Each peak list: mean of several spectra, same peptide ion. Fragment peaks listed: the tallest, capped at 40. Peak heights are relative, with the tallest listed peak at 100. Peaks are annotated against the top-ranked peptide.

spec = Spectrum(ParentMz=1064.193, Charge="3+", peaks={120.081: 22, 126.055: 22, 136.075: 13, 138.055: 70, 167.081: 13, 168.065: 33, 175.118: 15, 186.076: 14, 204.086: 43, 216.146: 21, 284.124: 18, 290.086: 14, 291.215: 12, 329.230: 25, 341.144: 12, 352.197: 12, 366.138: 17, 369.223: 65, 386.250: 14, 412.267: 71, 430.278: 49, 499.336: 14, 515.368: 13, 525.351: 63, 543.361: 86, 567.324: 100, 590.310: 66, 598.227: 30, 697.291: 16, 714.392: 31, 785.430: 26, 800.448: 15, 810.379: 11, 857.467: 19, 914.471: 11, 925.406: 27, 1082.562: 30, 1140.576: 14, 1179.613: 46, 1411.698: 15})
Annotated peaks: {"y1": 175.118, "y3": 369.223, "y5": 567.324, "y6": 714.392, "y7": 785.430, "y8": 914.471, "y10": 1082.562, "y11": 1179.613, "y11 2+": 590.310, "b1": 216.146, "b2": 329.230, "b3": 430.278, "b4": 543.361, "b6": 800.448, "b7": 857.467, "b10": 1140.576, "y3-NH3": 352.197, "y13-H3PO4": 1411.698, "b3-H2O": 412.267, "b4-H2O": 525.351, "a4": 515.368, "int(PGE)": 284.124, "int(GPGE)": 341.144, "int(PC(cam)GPGE)": 598.227, "imm F": 120.081, "imm Y": 136.075}
Top candidate: (itraq4)-AITLPC(cam)GPGEVLDLTYS(ph)PPAEAFPTPPR
Confidence in the match: 80%
Other candidates: (itraq4)-AITLPC(cam)GPGEVLDLT(ph)YSPPAEAFPTPPR (15%); (itraq4)-AITLPC(cam)GPGEVLDLTY(ph)SPPAEAFPTPPR (5%)
The doubt is over which residue is modified.
Taxon: Mus musculus

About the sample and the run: Species: Mus musculus. Method used for fragmentation: HCD.